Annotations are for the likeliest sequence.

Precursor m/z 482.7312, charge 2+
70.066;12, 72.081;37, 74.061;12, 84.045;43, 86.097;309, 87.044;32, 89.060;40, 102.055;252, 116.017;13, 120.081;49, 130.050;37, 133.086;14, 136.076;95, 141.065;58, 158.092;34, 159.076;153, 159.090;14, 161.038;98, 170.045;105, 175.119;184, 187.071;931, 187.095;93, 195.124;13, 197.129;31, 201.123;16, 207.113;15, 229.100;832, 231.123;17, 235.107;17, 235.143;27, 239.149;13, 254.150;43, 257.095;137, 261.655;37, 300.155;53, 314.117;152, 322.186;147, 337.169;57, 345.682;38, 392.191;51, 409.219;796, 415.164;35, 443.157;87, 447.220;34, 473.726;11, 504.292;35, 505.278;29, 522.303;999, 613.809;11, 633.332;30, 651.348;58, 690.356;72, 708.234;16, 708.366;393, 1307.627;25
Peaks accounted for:
- 175.119: y1
- 322.186: y2
- 409.219: y3
- 522.303: y4
- 261.655: y4²⁺
- 651.348: y5
- 708.366: y6
- 257.095: b2
- 314.117: b3
- 443.157: b4
- 158.092: y1-NH3
- 392.191: y3-NH3
- 504.292: y4-H2O
- 505.278: y4-NH3
- 633.332: y5-H2O
- 690.356: y6-H2O
- 345.682: y6-H2O²⁺
- 116.017: a1
- 229.100: a2
- 415.164: a4
- 473.726: prec-H2O²⁺
- 159.076: internal GE-CO
- 187.071: internal GE
- 201.123: internal LS
- 207.113: internal SF-CO
- 235.107: internal SF
- 300.155: internal IGE
- 84.045: immonium E-H2O
- 86.097: immonium L/I
- 102.055: immonium E
- 120.081: immonium F
Sequence: C[+39.9949]IGELSFR (0.75); or none of these (0.25)
Precursor neutral mass: 963.448 Da

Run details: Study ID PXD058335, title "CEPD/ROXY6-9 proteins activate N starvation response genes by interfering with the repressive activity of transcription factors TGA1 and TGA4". Taxon: Arabidopsis thaliana. The sample: strain: Col-0; material: root; treatment: biotin 150 µM, 1 h; extract: streptavidin pull-down of biotinylated proteins. The protease here was trypsin. Instrument for these spectra: Q Exactive HF. Multiply charged fragments may be listed at their singly charged m/z, since the data were charge-deconvoluted.